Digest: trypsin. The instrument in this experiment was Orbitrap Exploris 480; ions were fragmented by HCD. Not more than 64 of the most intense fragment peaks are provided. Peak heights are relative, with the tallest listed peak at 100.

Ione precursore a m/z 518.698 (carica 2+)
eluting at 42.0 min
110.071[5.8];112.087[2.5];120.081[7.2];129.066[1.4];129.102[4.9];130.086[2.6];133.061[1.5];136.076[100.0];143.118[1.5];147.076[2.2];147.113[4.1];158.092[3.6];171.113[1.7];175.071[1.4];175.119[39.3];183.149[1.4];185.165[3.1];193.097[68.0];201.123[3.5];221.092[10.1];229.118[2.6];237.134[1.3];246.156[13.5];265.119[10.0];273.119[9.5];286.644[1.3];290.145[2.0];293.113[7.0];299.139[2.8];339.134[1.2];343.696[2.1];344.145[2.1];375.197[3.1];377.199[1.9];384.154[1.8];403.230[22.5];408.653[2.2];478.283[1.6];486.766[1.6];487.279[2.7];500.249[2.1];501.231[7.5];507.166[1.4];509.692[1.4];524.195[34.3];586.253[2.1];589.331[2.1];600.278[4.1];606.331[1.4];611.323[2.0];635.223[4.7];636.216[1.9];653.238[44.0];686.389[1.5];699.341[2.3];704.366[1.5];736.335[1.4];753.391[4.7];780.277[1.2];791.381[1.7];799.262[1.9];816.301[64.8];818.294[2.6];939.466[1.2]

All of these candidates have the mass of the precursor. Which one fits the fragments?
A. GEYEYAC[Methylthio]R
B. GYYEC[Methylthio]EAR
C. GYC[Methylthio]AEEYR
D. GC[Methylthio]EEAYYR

B fits best. b and y ion matches: 1 for A, 9 for B, 4 for C and 2 for D.

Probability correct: 0.99
Matched peaks:
112.087 → imm. R-NH3
136.076 → imm. Y
158.092 → y1-NH3
175.119 → y1
193.097 → a2
221.092 → b2
246.156 → y2
265.119 → int. YE-CO
293.113 → int. YE
375.197 → y3
384.154 → b3
408.653 → y6 2+
507.166 → y4-NH3
509.692 → parent-H2O 2+
524.195 → y4
635.223 → y5-H2O
636.216 → y5-NH3
653.238 → y5
816.301 → y6